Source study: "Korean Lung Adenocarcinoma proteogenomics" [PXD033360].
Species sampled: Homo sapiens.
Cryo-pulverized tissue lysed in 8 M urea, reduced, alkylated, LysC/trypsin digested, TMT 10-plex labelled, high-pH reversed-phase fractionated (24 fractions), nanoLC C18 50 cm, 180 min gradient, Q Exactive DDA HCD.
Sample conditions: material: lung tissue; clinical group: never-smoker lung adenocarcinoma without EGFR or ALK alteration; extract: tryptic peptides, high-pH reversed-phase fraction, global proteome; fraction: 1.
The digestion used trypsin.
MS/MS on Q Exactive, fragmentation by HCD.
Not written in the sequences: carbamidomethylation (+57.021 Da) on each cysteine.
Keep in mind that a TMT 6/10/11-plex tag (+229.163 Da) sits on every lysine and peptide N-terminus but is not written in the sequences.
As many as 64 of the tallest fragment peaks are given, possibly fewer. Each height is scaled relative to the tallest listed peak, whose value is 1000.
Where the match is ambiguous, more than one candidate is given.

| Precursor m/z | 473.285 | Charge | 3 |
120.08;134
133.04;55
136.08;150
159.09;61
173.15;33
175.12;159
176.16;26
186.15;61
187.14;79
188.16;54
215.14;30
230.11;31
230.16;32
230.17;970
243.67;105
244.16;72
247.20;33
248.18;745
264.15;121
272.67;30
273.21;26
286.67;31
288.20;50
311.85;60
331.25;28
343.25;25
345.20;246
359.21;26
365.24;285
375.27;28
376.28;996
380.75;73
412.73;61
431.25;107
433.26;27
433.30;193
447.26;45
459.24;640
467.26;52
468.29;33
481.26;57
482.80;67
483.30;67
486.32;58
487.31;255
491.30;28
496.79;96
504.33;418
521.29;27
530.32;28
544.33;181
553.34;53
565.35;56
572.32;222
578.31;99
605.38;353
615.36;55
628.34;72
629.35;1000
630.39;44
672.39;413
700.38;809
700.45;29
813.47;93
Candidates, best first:
1. DNLGALTQK (very high)
Chemical formula: C56[13C]8H110N14[15N]2O19; Explained intensity: 66%; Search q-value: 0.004; From protein: Alpha-actinin-1 (ACTN1, P12814); Protein positions: 484-492; Protein's organism: Homo sapiens; Measured neutral mass: 1416.833 Da; Residues whose order the peaks leave open: none
Marked peaks: [(187.14, "int. LT-CO"), (215.14, "int. LT"), (230.11, "int. TQ"), (230.17, "cleaved tag"), (244.16, "y2-NH3++"), (345.20, "b1"), (376.28, "y1"), (431.25, "a2"), (459.24, "b2"), (486.32, "y2-H2O"), (487.31, "y2-NH3"), (504.33, "y2"), (544.33, "a3"), (572.32, "b3"), (605.38, "y3"), (629.35, "b4"), (672.39, "a5"), (700.38, "b5"), (813.47, "b6")]